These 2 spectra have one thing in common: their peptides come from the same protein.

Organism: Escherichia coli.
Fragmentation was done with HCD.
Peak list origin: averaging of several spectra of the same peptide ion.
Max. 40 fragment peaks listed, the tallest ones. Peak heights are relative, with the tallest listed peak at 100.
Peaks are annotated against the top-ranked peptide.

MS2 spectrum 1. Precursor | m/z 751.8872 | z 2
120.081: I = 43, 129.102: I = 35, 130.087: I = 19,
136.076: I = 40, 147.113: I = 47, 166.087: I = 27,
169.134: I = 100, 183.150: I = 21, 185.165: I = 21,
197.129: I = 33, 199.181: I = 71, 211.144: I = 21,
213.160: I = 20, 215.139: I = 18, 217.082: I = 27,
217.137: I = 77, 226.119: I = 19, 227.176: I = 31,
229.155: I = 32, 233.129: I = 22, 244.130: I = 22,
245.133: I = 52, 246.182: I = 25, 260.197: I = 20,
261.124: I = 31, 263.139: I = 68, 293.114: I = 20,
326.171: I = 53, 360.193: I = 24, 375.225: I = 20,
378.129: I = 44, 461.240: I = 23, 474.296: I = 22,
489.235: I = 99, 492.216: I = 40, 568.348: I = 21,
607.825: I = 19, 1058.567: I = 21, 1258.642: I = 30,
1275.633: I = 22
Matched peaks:
- a2, 217.137
- b2, 245.133
- y1, 147.113
- y1-H2O, 129.102
- y2-NH3, 229.155
- y11, 1258.642
- y2, 246.182
- y4, 474.296
- y9, 1058.567
- y3, 375.225
- y1-NH3, 130.087
Call: LMAENGNWLVEVK (confident)

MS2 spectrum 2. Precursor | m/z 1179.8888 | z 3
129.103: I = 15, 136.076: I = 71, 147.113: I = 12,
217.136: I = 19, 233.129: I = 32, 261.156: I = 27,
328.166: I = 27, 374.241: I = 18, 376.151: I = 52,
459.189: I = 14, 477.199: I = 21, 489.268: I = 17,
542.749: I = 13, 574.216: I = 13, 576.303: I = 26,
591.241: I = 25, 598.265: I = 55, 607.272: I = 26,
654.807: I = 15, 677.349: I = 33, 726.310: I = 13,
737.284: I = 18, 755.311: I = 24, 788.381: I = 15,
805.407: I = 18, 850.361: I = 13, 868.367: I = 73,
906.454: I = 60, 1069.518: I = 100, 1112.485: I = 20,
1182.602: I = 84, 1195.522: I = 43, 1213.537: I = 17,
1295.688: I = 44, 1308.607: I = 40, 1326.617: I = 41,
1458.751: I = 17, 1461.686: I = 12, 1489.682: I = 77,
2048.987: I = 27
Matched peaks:
- y9, 1069.518
- y10, 1182.602
- b12, 1489.682
- b7, 868.367
- imm. Y, 136.076
- y8, 906.454
- b10-H2O++, 598.265
- internal PYD, 376.151
- y11, 1295.688
- b10-H2O, 1195.522
- b11, 1326.617
- b11-H2O, 1308.607
- y6, 677.349
- y17, 2048.987
- y2, 261.156
- b10++, 607.272
- y5, 576.303
- internal PYDTN, 591.241
- internal PYDT, 477.199
- b9, 1112.485
- a2, 217.136
- y3, 374.241
- y7, 805.407
- b10, 1213.537
- y4, 489.268
- y12, 1458.751
- y1-H2O, 129.103
- b11-H2O++, 654.807
- y7-NH3, 788.381
- b7-H2O, 850.361
- y1, 147.113
- a12, 1461.686
Call: MLQEHDNPFTLYPYDTNYLIYTQTSDLNK (confident)

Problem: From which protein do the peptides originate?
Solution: Phospholipase A1 (pldA, P0A921).

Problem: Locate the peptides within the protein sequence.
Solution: MLQEHDNPFTLYPYDTNYLIYTQTSDLNK (42-70), LMAENGNWLVEVK (182-194).

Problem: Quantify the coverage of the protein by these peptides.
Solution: Residue count: 42 covered of 289 total (15%).